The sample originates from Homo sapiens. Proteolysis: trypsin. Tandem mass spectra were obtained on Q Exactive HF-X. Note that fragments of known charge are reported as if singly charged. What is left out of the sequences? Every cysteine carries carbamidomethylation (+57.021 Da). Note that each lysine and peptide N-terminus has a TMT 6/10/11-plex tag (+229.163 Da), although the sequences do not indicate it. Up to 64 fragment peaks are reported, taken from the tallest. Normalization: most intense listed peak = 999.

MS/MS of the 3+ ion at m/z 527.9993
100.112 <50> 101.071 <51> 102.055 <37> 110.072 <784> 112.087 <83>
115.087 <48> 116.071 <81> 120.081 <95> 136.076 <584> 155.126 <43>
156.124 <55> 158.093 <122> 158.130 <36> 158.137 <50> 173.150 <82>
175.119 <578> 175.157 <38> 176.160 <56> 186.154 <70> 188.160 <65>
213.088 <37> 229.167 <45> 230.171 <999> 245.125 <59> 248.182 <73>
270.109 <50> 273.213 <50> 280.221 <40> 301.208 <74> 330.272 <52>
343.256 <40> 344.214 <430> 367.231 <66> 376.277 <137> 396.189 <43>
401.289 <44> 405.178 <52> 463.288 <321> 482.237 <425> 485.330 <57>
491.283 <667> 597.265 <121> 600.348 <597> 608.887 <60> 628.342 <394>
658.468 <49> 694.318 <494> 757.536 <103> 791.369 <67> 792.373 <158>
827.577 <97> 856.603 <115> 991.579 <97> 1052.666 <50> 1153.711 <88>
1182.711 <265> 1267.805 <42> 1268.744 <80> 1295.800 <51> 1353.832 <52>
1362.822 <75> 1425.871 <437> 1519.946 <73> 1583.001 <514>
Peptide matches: {"HKQLSELLR": 0.95}
PTMs: only the fixed ones | Molecular formula: C65[13C]8H126N18[15N]2O18 | Calculated mass: 1580.9768 Da | Bond coverage: 4 of 8 | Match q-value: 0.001 | Order not shown by the fragments: K2-S5
Labelled peaks: 175.119 = y1 +R, 401.289 = y3 +LL, 367.231 = b1 +H, 1052.666 = b5, 158.093 = y1-NH3, 101.071 = imm(Q), 102.055 = imm(E), 110.072 = imm(H), 112.087 = imm(R-NH3), 230.171 = tag ion